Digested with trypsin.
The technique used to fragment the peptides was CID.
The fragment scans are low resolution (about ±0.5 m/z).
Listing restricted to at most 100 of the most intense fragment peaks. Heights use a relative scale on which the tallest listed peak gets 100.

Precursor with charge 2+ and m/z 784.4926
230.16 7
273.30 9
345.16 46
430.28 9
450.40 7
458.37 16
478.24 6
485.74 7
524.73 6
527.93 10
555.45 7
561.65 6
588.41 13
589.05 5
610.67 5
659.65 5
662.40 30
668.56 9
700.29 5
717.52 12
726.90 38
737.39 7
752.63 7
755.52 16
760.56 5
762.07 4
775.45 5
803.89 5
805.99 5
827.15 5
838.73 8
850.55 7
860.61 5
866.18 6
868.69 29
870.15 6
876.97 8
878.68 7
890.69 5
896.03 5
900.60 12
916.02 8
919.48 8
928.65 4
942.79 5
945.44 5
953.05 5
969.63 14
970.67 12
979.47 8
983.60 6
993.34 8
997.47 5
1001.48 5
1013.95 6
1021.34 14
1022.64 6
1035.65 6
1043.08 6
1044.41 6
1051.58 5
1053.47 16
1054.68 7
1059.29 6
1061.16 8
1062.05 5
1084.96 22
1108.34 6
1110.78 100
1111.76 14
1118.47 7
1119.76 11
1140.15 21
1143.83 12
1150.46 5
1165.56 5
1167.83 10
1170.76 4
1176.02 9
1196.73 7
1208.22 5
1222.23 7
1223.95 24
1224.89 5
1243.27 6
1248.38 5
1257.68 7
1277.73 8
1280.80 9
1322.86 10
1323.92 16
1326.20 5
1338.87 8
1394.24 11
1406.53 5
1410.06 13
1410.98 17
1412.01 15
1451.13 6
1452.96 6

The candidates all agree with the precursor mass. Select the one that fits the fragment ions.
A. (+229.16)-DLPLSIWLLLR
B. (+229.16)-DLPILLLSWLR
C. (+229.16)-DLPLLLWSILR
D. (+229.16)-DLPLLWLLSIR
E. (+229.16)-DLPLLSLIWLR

Option: A; peptide: (+229.16)-DLPLSIWLLLR.

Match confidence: secure, 99%
Labelled peaks:
- y9, 1110.78
- b1, 345.16
- b6, 868.69
- y10, 1223.95
- b5, 755.52
- b2, 458.37
- y9 isotope, 1111.76
- y7, 900.60
- b8, 1167.83
- b9, 1280.80
- b4, 668.56
- a2, 430.28
- b6-H2O, 850.55
- b3, 555.45
- y10 isotope, 1224.89